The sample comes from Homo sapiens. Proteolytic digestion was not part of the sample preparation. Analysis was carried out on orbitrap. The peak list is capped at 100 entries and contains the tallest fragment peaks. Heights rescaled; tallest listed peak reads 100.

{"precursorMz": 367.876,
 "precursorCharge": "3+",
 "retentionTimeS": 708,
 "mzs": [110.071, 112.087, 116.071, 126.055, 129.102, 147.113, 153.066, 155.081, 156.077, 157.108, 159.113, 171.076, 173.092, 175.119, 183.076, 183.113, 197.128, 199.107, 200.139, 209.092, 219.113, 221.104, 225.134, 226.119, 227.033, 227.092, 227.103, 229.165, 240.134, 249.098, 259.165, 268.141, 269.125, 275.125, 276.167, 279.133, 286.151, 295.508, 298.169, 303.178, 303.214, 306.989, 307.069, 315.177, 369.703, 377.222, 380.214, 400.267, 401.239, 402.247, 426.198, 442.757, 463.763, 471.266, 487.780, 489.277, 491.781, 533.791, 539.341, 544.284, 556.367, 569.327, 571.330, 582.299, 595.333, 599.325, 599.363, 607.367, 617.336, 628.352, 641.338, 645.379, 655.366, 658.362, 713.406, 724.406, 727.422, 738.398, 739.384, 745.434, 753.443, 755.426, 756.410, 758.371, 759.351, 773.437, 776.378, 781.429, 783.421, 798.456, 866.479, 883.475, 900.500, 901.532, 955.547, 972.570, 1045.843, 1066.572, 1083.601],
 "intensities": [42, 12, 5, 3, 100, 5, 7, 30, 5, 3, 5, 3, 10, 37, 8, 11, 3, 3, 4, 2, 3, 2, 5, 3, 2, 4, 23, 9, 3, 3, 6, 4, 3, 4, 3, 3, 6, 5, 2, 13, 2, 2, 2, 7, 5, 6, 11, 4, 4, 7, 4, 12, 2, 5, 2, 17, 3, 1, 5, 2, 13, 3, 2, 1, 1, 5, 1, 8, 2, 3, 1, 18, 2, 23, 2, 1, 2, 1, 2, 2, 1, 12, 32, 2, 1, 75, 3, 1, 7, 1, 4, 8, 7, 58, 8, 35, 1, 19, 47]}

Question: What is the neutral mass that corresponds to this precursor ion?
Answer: It is 1100.606 Da, since (m/z − 1.00728) × 3 gives that value.

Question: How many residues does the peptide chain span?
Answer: 9 residues.

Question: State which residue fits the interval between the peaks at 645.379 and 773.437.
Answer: Spacing 128.058 -> glutamine (Q), residue mass 128.059.

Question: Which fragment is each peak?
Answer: 112.087 -> immonium R-NH3 | 157.108 -> y1-H2O | 173.092 -> a2 | 175.119 -> y1 | 183.076 -> b2-H2O | 286.151 -> y2-NH3 | 298.169 -> b5-H2O++ | 303.178 -> y2 | 402.247 -> y3 | 442.757 -> y7-NH3++ | 471.266 -> y4-H2O | 489.277 -> y4 | 595.333 -> b5-H2O | 628.352 -> y5-NH3 | 645.379 -> y5 | 755.426 -> y6-H2O | 756.410 -> y6-NH3 | 773.437 -> y6 | 781.429 -> b7-H2O | 901.532 -> y7 | 955.547 -> y8-NH3 | 972.570 -> y8

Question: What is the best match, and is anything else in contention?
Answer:
  EAKQRSVQR - secure, 99%

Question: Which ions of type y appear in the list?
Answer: y1, y2, y3, y4, y5, y6, y7 and y8.

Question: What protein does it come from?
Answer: E3 ubiquitin-protein ligase Praja-2 (PJA2, O43164), residues 337 to 345.

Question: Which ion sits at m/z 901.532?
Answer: The identity of the m/z 901.532 peak is y7: the last 7 residues (KQRSVQR), charge 1+.